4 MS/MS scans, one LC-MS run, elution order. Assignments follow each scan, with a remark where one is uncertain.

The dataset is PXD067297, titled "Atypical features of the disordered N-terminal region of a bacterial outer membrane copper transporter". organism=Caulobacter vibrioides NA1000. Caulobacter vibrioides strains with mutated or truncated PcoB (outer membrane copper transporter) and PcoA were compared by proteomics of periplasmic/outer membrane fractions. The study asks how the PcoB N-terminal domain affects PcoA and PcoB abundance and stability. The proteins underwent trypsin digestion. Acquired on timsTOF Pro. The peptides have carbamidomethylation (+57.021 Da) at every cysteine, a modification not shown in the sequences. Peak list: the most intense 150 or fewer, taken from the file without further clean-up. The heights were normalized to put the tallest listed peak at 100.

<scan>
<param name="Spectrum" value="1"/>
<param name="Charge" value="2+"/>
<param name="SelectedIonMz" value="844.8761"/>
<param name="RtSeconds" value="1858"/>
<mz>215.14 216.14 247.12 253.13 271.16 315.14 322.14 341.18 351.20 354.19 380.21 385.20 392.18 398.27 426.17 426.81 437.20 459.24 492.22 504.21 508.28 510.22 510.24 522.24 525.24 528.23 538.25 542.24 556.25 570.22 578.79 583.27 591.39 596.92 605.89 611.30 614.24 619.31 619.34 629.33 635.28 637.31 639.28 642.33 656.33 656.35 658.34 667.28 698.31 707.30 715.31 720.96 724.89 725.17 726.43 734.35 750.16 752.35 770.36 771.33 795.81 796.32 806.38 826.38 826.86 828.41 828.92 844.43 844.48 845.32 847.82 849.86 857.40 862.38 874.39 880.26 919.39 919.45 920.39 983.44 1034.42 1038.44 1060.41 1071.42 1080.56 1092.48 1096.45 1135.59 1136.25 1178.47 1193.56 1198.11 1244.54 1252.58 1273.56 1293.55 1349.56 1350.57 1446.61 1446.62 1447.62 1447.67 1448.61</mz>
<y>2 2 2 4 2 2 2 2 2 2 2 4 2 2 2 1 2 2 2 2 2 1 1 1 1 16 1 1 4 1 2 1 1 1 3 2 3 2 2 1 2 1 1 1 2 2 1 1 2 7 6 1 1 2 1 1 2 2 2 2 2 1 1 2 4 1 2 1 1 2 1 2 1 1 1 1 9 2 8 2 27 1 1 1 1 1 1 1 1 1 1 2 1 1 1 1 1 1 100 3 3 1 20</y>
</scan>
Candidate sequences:
#1 EIPDTVDPDGAYYPH - secure, 99%
Matched peaks:
* 215.14 = a2
* 253.13 = y2
* 437.20 = b4-H2O
* 504.21 = PDGAY internal
* 528.23 = PDTVD internal
* 538.25 = b5-H2O
* 556.25 = b5
* 637.31 = b6-H2O
* 707.30 = y6
* 752.35 = b7-H2O
* 770.36 = b7
* 771.33 = y14-H2O++
* 919.39 = y8
* 920.39 = y8 isotope
* 1034.42 = y9
* 1092.48 = b11-H2O
* 1273.56 = b12
* 1349.56 = y12
* 1350.57 = y12 isotope
* 1446.62 = y13
* 1447.62 = y13 isotope

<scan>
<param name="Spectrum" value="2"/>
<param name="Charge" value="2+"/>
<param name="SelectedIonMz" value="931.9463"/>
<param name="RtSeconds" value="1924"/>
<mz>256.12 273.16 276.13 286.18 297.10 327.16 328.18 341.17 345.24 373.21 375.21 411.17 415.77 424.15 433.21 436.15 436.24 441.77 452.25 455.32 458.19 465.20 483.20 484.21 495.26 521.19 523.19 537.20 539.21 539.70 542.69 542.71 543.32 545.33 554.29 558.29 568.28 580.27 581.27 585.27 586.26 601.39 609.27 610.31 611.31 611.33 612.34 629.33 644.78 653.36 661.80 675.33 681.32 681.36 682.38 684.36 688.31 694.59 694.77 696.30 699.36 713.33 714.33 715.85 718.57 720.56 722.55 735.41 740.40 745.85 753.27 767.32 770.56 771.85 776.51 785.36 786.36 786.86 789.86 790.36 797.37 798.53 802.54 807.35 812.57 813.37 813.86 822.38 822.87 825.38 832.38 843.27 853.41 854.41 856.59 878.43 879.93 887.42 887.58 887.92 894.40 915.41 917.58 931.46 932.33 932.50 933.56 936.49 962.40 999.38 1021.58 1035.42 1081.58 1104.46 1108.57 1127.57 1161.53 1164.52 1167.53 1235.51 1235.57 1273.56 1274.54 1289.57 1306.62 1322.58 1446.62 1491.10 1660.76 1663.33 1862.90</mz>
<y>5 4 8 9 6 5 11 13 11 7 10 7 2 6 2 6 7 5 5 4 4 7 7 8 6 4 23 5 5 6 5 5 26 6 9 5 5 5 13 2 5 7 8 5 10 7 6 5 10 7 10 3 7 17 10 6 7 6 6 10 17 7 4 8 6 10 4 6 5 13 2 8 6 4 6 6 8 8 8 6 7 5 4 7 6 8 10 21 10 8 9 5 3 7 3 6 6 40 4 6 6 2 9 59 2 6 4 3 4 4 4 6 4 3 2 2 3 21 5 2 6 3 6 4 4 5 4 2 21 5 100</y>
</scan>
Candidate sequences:
#1 TIASPSAAPADASAAPATAIA, carrying a potassium ion in place of a proton (+37.956 Da) at an undetermined site - uncertain, 40%
Matched peaks:
* 286.18 = b3
* 373.21 = b4
* 452.25 = b5-H2O
* 543.32 = y6
* 610.31 = b7-H2O
* 681.36 = b8-H2O
* 699.36 = b8
* 1164.52 = y13
* 1235.57 = y14
* 1306.62 = y15
* 1660.76 = b19
* 1862.90 = precursor

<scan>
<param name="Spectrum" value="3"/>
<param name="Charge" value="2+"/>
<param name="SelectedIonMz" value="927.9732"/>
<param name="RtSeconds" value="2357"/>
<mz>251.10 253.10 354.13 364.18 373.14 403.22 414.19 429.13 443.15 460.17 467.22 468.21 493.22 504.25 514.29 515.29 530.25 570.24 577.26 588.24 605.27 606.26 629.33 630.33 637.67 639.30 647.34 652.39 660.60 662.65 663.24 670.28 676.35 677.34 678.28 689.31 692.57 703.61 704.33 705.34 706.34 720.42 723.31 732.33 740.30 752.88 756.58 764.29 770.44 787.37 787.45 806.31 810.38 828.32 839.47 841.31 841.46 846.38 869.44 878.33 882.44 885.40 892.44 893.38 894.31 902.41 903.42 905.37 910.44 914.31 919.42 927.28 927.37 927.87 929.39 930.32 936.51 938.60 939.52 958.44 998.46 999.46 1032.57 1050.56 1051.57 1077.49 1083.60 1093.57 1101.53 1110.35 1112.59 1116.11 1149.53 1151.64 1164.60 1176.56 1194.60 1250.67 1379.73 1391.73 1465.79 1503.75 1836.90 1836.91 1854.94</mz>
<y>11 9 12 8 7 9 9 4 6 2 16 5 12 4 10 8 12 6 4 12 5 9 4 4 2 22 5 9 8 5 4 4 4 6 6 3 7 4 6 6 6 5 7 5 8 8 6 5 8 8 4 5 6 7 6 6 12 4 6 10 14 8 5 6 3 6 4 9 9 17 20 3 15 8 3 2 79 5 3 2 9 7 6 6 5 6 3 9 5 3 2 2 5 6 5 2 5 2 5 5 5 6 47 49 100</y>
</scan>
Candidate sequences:
#1 QNFSQVTNPPIDPLRE - secure, 99%
Matched peaks:
* 373.14 = b3-NH3
* 460.17 = b4-NH3
* 514.29 = y4
* 588.24 = b5-NH3
* 605.27 = b5
* 629.33 = y5
* 704.33 = b6
* 787.37 = b7-H2O
* 839.47 = y7
* 902.41 = b8-NH3
* 903.42 = b8-NH3 isotope
* 919.42 = b8
* 936.51 = y8
* 998.46 = b9-H2O
* 999.46 = b9-H2O isotope
* 1050.56 = y9
* 1051.57 = y9 isotope
* 1250.67 = y11
* 1465.79 = y13
* 1854.94 = precursor

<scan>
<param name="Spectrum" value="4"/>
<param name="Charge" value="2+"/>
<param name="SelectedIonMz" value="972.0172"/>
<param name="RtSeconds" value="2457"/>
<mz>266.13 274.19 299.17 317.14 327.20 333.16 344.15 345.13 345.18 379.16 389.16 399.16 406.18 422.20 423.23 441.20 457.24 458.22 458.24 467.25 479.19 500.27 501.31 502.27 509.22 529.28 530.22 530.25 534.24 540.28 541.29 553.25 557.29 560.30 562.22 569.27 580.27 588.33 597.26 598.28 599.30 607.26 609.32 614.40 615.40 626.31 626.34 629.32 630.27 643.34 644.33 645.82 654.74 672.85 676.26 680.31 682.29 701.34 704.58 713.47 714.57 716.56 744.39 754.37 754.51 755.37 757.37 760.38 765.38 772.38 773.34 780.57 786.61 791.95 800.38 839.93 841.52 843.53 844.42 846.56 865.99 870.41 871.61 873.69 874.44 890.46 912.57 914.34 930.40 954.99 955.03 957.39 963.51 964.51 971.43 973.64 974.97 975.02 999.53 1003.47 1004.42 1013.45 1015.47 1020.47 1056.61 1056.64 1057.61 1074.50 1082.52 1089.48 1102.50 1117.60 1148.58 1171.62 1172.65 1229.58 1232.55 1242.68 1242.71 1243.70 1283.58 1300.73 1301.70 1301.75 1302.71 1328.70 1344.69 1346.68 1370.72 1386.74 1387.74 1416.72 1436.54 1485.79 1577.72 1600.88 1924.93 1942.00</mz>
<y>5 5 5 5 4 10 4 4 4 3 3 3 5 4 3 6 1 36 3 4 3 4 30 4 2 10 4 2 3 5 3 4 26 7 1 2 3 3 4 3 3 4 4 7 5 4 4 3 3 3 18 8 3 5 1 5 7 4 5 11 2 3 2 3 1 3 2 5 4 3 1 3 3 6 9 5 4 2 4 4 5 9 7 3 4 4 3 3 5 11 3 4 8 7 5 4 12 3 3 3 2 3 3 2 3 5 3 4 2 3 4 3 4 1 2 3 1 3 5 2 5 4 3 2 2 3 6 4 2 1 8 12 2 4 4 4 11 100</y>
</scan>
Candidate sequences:
#1 NTQ(deam)IVSGADGSAQVLNIVR - uncertain, 50%
#2 N(deam)TQIVSGADGSAQVLNIVR - uncertain, 45%
Matched peaks (top candidate):
* 274.19 = y2
* 299.17 = AQV internal
* 317.14 = a3
* 441.20 = b4-NH3
* 458.22 = b4
* 501.31 = y4
* 557.29 = b5
* 614.40 = y5
* 615.40 = y5 isotope
* 626.31 = b6-H2O
* 644.33 = b6
* 701.34 = b7
* 713.47 = y6
* 744.39 = a8
* 754.37 = b8-H2O
* 755.37 = b8-NH3
* 772.38 = b8
* 841.52 = y7
* 912.57 = y8
* 963.51 = precursor-NH3++
* 1013.45 = b11-H2O
* 1056.61 = y10
* 1057.61 = y10 isotope
* 1074.50 = a12
* 1102.50 = b12
* 1171.62 = y11
* 1242.68 = y12
* 1386.74 = y14
* 1485.79 = y15